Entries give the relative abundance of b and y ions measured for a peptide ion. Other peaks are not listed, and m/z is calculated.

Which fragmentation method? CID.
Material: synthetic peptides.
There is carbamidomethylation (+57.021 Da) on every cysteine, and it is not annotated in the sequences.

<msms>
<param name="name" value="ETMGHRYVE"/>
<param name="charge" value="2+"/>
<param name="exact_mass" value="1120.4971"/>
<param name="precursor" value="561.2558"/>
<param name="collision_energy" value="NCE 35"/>
<mz>231.098 247.129 352.180 356.663 362.138 380.690 410.192 419.159 438.195 446.211 487.729 496.735 556.218 566.293 703.352 712.320 760.374 875.383 891.414 974.451</mz>
<i>4 7 5 2 2 10 3 2 21 27 100 20 1 11 14 4 24 6 11 3</i>
<ann>"b2" "y2" "y5^2+" "b6^2+" "b3" "y6^2+" "y3" "b4" "b7^2+" "y7^2+" "b8^2+" "y8^2+" "b5" "y4" "y5" "b6" "y6" "b7" "y7" "b8"</ann>
</msms>

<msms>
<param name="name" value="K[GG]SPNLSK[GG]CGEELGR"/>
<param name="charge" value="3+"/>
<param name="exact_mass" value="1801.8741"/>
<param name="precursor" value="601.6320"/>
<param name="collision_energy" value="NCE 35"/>
<mz>232.140 330.669 345.224 371.198 410.685 492.267 531.753 541.273 572.282 575.269 603.310 631.812 654.357 660.331 665.314 688.833 729.836 737.359 741.389 780.875 786.378 814.888 820.362 983.527 1062.500 1149.532</mz>
<i>3 11 6 3 5 4 21 3 5 10 3 5 13 26 4 2 6 100 6 3 6 3 25 2 2 1</i>
<ann>"y2" "y6^2+" "y3" "b6^2+" "y7^2+" "b7^2+" "y8^2+" "b4" "b8^2+" "y9^2+" "y5" "y10^2+" "b5" "y6" "b10^2+" "y11^2+" "b11^2+" "y12^2+" "b6" "y13^2+" "b12^2+" "b13^2+" "y7" "b7" "y8" "y9"</ann>
</msms>

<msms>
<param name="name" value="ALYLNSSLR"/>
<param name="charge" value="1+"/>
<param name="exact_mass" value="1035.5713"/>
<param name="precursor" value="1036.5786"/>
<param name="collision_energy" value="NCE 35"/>
<mz>288.203 348.192 375.235 461.276 462.267 575.319 576.310 662.351 689.394 749.383 852.457 862.467 965.541</mz>
<i>3 97 36 52 89 43 61 38 56 16 100 21 16</i>
<ann>"y2" "b3" "y3" "b4" "y4" "b5" "y5" "b6" "y6" "b7" "y7" "b8" "y8"</ann>
</msms>

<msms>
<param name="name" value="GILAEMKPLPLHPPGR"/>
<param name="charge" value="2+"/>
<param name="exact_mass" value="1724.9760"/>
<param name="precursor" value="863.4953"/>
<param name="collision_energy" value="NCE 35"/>
<mz>329.193 426.246 484.277 556.340 563.305 615.317 621.861 686.382 699.402 721.900 743.412 773.442 778.443 834.985 840.465 886.526 953.549 983.578 1050.602 1111.673 1163.686 1242.714 1300.745 1371.757 1397.797 1442.794</mz>
<i>2 29 5 2 8 9 6 2 1 4 3 21 5 4 4 3 7 100 2 14 6 8 50 4 2 3</i>
<ann>"y3" "y4" "b5" "y10^2+" "y5" "b6" "y11^2+" "y12^2+" "b13^2+" "y13^2+" "b7" "y7" "y14^2+" "y15^2+" "b8" "y8" "b9" "y9" "b10" "y10" "b11" "y11" "b12" "y12" "b13" "y13"</ann>
</msms>

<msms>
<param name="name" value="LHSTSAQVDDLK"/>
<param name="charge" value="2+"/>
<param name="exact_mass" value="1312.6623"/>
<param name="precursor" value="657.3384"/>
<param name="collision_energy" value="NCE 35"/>
<mz>251.150 260.197 338.182 375.224 490.251 526.262 589.319 597.299 600.796 717.378 725.358 788.415 824.426 875.447 939.453 976.495 1054.480 1063.527 1167.564</mz>
<i>42 12 7 7 7 2 5 3 38 5 3 10 5 12 7 27 17 100 5</i>
<ann>"b2" "y2" "b3" "y3" "y4" "b5" "y5" "b6" "y11^2+" "y6" "b7" "y7" "b8" "y8" "b9" "y9" "b10" "y10" "b11"</ann>
</msms>